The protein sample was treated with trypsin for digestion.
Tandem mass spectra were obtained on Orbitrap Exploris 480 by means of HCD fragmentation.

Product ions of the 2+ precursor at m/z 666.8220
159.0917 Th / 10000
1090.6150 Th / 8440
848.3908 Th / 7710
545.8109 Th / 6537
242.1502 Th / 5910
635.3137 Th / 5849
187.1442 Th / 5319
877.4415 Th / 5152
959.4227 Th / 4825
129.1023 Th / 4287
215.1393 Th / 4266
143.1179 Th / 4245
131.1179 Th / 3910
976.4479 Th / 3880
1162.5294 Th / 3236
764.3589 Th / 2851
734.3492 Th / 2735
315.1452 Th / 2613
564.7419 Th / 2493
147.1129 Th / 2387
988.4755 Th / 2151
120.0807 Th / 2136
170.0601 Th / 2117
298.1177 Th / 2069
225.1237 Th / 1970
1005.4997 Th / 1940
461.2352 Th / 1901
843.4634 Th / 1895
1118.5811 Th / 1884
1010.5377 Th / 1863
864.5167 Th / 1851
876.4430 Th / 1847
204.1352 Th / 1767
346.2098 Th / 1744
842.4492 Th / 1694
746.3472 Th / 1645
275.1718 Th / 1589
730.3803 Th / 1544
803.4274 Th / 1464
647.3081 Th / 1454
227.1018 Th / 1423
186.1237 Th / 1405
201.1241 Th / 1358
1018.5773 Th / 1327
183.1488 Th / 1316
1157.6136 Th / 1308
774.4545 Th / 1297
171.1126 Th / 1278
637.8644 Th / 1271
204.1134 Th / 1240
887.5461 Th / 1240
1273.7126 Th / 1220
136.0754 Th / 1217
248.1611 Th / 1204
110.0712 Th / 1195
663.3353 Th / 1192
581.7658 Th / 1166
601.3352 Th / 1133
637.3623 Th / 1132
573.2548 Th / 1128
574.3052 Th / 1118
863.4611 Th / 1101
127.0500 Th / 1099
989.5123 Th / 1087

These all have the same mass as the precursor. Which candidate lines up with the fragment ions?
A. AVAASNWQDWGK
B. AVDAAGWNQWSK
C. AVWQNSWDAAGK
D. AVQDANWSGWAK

Selected: C, AVWQNSWDAAGK. Ion types: b and y; matched: 6 for A, 6 for B, 12 for C and 6 for D.

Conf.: 99%
What each peak is: [(147.1129, "y1"), (204.1352, "y2"), (275.1718, "y3"), (346.2098, "y4"), (461.2352, "y5"), (647.3081, "y6"), (734.3492, "y7"), (848.3908, "y8"), (976.4479, "y9"), (1162.5294, "y10"), (581.7658, "y10^2+"), (171.1126, "b2"), (129.1023, "y1-18"), (186.1237, "y2-18"), (959.4227, "y9-17"), (573.2548, "y10-17^2+"), (143.1179, "a2"), (159.0917, "imm. W")]
Probable second peptide in the scan: TLLQIEPNNYK (2+), giving b2 215.1393, y5 635.3137, y6 764.3589, y7 877.4415, y8 1005.4997, y9 1118.5811